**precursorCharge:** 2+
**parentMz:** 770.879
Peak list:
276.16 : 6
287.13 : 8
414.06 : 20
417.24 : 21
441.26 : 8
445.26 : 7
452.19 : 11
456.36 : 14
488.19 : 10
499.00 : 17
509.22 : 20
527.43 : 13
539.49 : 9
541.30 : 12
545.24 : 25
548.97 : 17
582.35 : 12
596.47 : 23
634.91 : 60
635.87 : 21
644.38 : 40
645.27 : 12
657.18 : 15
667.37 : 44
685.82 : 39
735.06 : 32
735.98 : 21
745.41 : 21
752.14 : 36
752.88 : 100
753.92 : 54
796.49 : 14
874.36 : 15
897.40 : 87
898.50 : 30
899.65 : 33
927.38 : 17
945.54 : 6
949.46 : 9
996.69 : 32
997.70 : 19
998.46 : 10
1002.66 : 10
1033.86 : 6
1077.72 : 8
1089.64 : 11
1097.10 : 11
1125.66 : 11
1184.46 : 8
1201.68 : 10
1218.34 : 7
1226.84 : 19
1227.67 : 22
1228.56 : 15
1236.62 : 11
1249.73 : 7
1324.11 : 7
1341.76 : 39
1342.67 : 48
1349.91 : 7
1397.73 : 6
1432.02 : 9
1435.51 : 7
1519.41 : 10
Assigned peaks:
* 452.19 = y4
* 539.49 = y5 +S
* 596.47 = y6 +G
* 667.37 = y7 +A
* 796.49 = y8 +E
* 897.40 = y9 +T
* 996.69 = y10 +V
* 499.00 = y10(2+)
* 1125.66 = y11 +E
* 1226.84 = y12 +T
* 1341.76 = y13 +D
* 545.24 = b5
* 644.38 = b6 +V
* 745.41 = b7 +T
* 874.36 = b8 +E
* 945.54 = b9 +A
* 1002.66 = b10 +G
* 1089.64 = b11 +S
* 1236.62 = b12 +F
* 527.43 = b5-H2O
* 927.38 = b9-H2O
* 287.13 = a3 or y3-H2O
* 645.27 = b6 isotope
* 898.50 = y9 isotope
* 997.70 = y10 isotope
Call: AKDTEVTEAGSFSAK
P(correct): 99%
Runners-up: none
Monoisotopic mass: 1539.7417 Da
Share of listed intensity explained: 42%
Bond coverage: 11 of 14
Protein: Putative aquaporin PIP2-5 (D5086_0000011660, A0A4U5R6P8)
Precursor neutral mass: 1539.743 Da

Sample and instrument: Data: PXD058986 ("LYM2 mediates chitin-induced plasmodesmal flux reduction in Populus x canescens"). Species: Populus tremula x Populus alba. Recorded for this sample: strain: INRA 717-1B4; material: leaf; extract: chitin bead affinity pull-down, SDS-PAGE gel slice in-gel tryptic digest. The enzyme used for digestion was trypsin. The instrument in this experiment was LTQ Orbitrap Velos. Fragment masses are of low resolution, good to about 0.5 m/z.